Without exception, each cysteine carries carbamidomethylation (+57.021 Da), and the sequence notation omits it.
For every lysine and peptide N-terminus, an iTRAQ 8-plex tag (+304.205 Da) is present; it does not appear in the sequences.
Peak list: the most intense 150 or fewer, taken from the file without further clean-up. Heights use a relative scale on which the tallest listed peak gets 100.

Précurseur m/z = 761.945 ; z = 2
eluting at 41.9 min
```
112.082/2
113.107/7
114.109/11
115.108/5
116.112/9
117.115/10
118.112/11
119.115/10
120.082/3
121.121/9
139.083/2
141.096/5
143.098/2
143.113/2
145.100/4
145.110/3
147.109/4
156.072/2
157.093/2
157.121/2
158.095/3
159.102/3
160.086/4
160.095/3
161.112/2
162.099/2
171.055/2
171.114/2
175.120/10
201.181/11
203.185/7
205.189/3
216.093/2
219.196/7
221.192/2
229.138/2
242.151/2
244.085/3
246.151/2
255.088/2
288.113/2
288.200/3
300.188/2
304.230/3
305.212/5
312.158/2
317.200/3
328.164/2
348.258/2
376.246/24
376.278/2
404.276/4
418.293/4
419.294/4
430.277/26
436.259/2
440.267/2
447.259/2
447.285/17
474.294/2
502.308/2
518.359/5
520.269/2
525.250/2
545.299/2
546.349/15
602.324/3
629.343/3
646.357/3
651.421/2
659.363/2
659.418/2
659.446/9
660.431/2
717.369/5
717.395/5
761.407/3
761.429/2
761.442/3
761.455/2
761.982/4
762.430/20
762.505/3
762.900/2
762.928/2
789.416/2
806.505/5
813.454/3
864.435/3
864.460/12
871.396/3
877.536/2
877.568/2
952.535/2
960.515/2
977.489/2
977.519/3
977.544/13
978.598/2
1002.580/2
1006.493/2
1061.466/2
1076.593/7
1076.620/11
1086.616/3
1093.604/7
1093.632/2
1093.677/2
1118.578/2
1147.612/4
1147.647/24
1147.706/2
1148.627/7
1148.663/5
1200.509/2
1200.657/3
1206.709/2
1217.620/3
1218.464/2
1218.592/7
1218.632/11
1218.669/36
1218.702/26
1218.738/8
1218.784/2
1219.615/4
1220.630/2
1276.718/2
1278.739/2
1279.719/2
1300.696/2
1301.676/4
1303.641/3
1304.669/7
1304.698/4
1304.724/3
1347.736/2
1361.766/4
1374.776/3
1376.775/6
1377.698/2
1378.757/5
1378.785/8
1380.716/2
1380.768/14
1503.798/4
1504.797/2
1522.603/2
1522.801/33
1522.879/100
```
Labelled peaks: y1 +R 175.120, y2 +A 246.151, y3 +A 317.200, y4 +I 430.277, y5 +D 545.299, y6 +T 646.357, y7 +A 717.395, y8 +F 864.460, y9 +L 977.544, y10 +V 1076.620, y11 +A 1147.647, b1 +A 376.246, b2 +A 447.285, b3 +V 546.349, b4 +L 659.446, b5 +F 806.505, b6 +A 877.536, b7 +T 978.598, b8 +D 1093.632, b9 +I 1206.709, y1-NH3 158.095, y9-NH3 960.515, a1 348.258, a2 419.294, a3 518.359, intact tag 305.212, reporter ion 113.107, reporter ion 114.109, reporter ion 115.108, reporter ion 116.112, reporter ion 117.115, reporter ion 118.112, reporter ion 119.115, reporter ion 121.121
Peptide call: AAVLFATDIAAR
Confidence: 99%
Modifications: only the fixed ones; Explained intensity: 33%; Bonds covered: 11 of 11; Organism: Mus musculus; Observed mass: 1521.875 Da

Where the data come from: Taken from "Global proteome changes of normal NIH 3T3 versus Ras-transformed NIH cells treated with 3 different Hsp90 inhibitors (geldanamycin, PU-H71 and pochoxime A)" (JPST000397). Derived from Mus musculus. Sample details: material: cultured fibroblast cells; time: 24 h treatment; medium: DMEM with 10% fetal bovine serum; mixed in run: normal NIH-3T3 and Ras-transformed NIH-3T3 cells treated with vehicle (DMSO), geldanamycin, PU-H71 or pochoxime A. The peptides result from digestion with trypsin. What were the spectra measured on? TripleTOF 5600.